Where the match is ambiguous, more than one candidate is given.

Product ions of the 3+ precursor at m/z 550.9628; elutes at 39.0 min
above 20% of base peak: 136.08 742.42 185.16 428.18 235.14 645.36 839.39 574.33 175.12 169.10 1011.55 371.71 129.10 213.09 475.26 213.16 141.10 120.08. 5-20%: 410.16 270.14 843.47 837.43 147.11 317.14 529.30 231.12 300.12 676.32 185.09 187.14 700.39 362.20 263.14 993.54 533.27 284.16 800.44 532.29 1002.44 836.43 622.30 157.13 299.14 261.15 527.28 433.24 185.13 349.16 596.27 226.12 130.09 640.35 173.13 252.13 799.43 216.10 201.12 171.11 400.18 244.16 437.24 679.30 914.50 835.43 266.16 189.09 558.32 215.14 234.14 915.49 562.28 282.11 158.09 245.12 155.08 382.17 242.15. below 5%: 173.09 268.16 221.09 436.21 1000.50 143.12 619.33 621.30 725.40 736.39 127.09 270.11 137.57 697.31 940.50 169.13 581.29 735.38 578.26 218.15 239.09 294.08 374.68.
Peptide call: LVPDSQPATPAVSNVR (confident, 99%)
Formula: C71H119N21O24
Bond coverage: 9 of 15
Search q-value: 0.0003
Protein match: Structural maintenance of chromosomes flexible hinge domain-containing protein 1 (Smchd1, Q6P5D8)
Residues: 1492-1507
Order not fixed by the main ion series: L1-V2, P3-Q6, S13-V15
Labelled peaks: 158.09 [y1-17] | 175.12 [y1] | 185.16 [a2] | 213.16 [b2] | 252.13 [internal PAT-18] | 268.16 [internal PAV] | 270.14 [internal PAT] | 282.11 [internal PDS-18] | 300.12 [internal PDS] | 371.71 [y7^2+] | 428.18 [internal PDSQ] | 475.26 [y4] | 574.33 [y5] | 596.27 [internal PDSQPA] | 645.36 [y6] | 725.40 [y7-17] | 742.42 [y7] | 843.47 [y8] | 914.50 [y9] | 993.54 [y10-18] | 1011.55 [y10]

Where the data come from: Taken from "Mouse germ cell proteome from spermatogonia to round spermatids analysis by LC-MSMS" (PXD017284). The specimen is from Mus musculus. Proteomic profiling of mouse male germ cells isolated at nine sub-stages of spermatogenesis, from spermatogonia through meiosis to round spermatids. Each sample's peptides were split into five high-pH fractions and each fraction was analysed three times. Recorded for this sample: material: male germ cells; fraction: fraction 2. Proteolysis was carried out with trypsin. These are HCD spectra acquired on Q Exactive HF.